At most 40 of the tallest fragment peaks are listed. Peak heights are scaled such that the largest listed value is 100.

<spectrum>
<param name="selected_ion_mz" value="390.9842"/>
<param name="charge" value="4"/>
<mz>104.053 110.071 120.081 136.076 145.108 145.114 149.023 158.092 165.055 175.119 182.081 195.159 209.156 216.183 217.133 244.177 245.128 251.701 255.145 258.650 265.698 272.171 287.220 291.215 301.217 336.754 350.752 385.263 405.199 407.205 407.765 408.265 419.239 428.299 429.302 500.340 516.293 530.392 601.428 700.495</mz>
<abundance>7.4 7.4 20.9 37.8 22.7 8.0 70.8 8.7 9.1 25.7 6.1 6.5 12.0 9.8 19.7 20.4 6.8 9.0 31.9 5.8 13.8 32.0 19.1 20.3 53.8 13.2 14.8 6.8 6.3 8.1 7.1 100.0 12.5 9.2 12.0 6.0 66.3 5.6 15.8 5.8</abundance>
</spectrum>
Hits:
1. [iTRAQ4plex]-K[iTRAQ4plex]LAVN[Deamidated]MVPFPR [98%]
Formula: C67[13C]6H121N17[15N]2O16S | Calculated mass: 1559.9101 Da | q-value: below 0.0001 | Observed mass: 1559.908 Da | Stretches of unproven order: M6-V7
Explained peaks: 104.053 is imm(M) | 120.081 is imm(F) | 145.108 is whole tag | 158.092 is y(1)-NH3+ | 175.119 is y(1)+ | 209.156 is b(1)++ | 217.133 is int. PF-CO | 245.128 is int. PF | 255.145 is y(2)-NH3+ | 258.650 is y(4)++ | 265.698 is b(2)++ | 272.171 is y(2)+ | 301.217 is b(3)++ | 350.752 is b(4)++ | 408.265 is b(5)++ | 419.239 is y(3)+ | 516.293 is y(4)+ | 530.392 is b(2)+ | 601.428 is b(3)+ | 700.495 is b(4)+

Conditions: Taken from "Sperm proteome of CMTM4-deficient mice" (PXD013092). The biological material was derived from Mus musculus. Sample details: material: sperm; itraq mix: Cmtm4 knockout and wild type. The sample was digested using trypsin. The peptides were measured on Q Exactive.